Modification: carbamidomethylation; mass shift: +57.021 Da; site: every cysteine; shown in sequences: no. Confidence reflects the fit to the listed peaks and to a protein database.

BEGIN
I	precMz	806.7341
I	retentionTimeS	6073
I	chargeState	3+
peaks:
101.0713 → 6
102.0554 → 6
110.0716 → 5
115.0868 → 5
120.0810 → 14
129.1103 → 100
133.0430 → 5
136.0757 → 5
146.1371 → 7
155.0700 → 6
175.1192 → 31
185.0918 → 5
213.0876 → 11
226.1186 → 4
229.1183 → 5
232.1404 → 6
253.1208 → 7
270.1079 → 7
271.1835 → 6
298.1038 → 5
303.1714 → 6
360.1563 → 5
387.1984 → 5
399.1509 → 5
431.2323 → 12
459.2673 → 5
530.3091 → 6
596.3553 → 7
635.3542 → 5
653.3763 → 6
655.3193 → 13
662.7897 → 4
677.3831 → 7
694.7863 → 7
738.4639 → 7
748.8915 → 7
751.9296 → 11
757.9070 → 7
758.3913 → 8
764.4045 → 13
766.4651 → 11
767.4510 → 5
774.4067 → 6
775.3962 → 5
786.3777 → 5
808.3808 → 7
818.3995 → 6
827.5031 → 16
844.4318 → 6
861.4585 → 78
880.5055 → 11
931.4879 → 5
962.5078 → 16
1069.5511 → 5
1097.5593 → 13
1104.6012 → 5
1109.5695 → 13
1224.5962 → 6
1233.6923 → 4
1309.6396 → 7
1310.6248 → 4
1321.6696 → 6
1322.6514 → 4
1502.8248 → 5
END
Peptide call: PTRLQGINCGPDFTPSFANLGR - confident
Molecular formula: C105H164N32O32S
Calculated mass: 2417.1910 Da
Explained intensity: 53%
Protein: Eukaryotic translation initiation factor 4 gamma 1 (EIF4G1, Q04637)
Protein positions: 654-675
Identified fragments: 175.1192 [y_1], 232.1404 [y_2], 459.2673 [y_4], 530.3091 [y_5], 677.3831 [y_6], 764.4045 [y_7], 861.4585 [y_8], 431.2323 [y_8++], 962.5078 [y_9], 1109.5695 [y_10], 1224.5962 [y_11], 1321.6696 [y_12], 596.3553 [b_5], 653.3763 [b_6], 766.4651 [b_7], 880.5055 [b_8], 1097.5593 [b_10], 1309.6396 [b_12], 655.3193 [b_12++], 844.4318 [y_8-NH3], 635.3542 [b_6-H2O], 738.4639 [a_7], 185.0918 [int(PS)], 213.0876 [int(PD)], 270.1079 [int(GPD)], 360.1563 [int(PDF)], 101.0713 [immonium Q], 120.0810 [immonium F], 133.0430 [immonium C(cam)]

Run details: Sampled organism(s): Homo sapiens. Proteins were cut into peptides with trypsin. Fragmentation by HCD; spectra measured on Q Exactive.